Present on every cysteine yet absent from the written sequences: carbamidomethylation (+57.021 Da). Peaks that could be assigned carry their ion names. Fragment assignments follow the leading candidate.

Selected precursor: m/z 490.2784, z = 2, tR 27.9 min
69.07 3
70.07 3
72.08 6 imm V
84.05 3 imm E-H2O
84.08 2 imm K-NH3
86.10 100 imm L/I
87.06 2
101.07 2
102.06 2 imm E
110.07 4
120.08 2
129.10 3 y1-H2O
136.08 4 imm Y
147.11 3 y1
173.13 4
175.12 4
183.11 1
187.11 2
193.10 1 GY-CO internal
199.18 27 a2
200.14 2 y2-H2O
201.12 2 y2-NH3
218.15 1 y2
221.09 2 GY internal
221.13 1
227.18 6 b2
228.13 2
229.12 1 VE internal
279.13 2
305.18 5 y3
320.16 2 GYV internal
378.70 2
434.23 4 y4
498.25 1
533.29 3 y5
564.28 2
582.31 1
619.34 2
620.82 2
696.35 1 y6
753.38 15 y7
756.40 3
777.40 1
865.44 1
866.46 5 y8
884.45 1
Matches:
  ILGYVESAK (prob. 0.99)
Error: +3.7 ppm
Explained intensity: 80%
Cleavages seen: 8 of 8
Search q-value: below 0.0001
Order not shown by the fragments: none

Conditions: Enzyme used for proteolysis: trypsin. The peptide ions were fragmented by HCD.